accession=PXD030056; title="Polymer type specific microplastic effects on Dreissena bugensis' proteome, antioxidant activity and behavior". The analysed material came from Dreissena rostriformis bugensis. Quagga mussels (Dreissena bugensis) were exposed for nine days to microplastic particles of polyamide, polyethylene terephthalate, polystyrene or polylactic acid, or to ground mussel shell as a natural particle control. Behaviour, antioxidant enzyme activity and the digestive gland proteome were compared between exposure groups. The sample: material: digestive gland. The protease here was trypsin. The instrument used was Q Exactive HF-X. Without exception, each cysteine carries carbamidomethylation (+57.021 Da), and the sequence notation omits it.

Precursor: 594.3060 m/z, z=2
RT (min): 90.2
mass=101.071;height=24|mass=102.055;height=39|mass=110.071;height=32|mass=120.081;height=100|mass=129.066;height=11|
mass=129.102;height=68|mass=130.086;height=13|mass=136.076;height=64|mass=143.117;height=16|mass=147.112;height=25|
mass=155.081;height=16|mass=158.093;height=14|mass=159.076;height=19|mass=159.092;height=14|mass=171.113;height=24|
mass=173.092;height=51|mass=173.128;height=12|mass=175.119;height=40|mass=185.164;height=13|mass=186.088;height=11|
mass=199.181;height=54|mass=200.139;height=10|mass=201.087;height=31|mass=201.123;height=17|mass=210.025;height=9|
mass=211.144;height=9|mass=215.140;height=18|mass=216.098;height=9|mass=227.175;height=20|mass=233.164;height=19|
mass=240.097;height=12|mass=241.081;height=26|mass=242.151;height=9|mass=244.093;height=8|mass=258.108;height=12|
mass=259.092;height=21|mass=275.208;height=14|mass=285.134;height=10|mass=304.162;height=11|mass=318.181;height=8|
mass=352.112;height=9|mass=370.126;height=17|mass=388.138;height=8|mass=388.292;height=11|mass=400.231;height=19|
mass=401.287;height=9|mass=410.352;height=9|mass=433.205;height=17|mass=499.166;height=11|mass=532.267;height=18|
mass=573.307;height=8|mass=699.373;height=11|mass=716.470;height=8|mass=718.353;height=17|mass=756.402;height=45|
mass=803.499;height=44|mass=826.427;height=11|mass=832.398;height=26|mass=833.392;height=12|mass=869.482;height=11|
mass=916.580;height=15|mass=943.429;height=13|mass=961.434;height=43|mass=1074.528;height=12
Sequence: LLENWVEER, probability 0.99
Mods: none; Molecular formula: C53H82N14O17; Precursor mass error: -0.7 ppm; Backbone bonds with an ion: 8 of 8
Annotated peaks: {"y1": 175.119, "y2": 304.162, "y3": 433.205, "y4": 532.267, "y5": 718.353, "y6": 832.398, "y7": 961.434, "y8": 1074.528, "b2": 227.175, "y1-NH3": 158.093, "y7-H2O": 943.429, "a2": 199.181, "E immonium": 102.055, "W immonium": 159.092}